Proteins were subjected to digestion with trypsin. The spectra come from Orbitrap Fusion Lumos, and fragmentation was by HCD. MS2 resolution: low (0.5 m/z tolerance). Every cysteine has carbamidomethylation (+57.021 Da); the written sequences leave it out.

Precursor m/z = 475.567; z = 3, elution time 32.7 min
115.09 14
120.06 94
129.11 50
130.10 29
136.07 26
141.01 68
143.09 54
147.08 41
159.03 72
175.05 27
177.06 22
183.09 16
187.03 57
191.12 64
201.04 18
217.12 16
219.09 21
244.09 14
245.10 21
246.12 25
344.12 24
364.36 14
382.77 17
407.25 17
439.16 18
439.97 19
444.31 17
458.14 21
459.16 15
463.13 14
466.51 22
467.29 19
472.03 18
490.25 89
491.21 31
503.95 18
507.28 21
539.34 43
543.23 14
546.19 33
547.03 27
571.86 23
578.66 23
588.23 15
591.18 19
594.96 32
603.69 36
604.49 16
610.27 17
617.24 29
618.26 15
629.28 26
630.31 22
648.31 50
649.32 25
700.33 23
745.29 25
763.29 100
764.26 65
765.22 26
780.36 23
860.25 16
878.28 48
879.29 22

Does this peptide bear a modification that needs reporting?
Yes, namely oxidation on M7.

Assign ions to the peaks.
175.05: y1; 546.19: y4; 617.24: y5; 382.77: y6++; 439.16: y7++; 503.95: y8++; 539.34: y9++; 603.69: y10++; 219.09: b2; 201.04: b2-H2O; 191.12: a2; 120.06: imm. F; 618.26: y5 13C

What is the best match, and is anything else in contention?
AFEAELM[+15.9949]ANKER (0.99)

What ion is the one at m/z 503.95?
The signal at m/z 503.95 corresponds to y8++, namely the last 8 residues (ELMANKER), charge 2+.

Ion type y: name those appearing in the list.
y1, y4, y5, y6, y7, y8, y9 and y10.

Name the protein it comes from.
Spectrin beta chain (A0A913X4F3), residues 1363 to 1374 (other genes whose proteins hold it: 1).

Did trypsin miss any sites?
1 found, after K10.